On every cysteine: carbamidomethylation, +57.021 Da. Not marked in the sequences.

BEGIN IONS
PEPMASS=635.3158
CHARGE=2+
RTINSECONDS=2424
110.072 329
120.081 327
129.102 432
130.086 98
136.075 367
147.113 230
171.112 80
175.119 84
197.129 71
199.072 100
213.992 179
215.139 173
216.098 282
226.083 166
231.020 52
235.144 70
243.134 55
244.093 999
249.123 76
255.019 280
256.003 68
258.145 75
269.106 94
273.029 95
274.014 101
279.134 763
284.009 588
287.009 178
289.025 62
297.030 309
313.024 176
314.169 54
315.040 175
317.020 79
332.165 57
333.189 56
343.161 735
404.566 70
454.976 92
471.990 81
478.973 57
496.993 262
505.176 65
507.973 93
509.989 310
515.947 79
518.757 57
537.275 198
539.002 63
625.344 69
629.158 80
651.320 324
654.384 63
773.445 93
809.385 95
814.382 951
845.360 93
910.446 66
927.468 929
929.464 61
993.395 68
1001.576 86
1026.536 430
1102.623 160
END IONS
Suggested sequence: NEVLYNGFTGR - secure, 99%
PTMs: none; Elemental formula: C56H84N16O18; Calculated mass: 1268.6149 Da; Error: +1.7 ppm; Share of listed intensity explained: 46%; Backbone bonds with an ion: 7 of 10; Source protein: DNA-directed RNA polymerase II subunit RPB2 (POLR2B, P30876); Taxon: Homo sapiens; Observed mass: 1268.617 Da; Stretches of unproven order: N1-E2, G7-F8, T9-G10
Assigned peaks:
- 120.081: immonium F
- 136.075: immonium Y
- 175.119: y_1
- 216.098: a_2
- 226.083: b_2-18
- 244.093: b_2
- 249.123: internal FT
- 333.189: y_3
- 343.161: b_3
- 537.275: y_5
- 651.320: y_6
- 814.382: y_7
- 910.446: y_8-17
- 927.468: y_8
- 1026.536: y_9

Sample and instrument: Sample species: Homo sapiens. Ion dissociation was performed by HCD.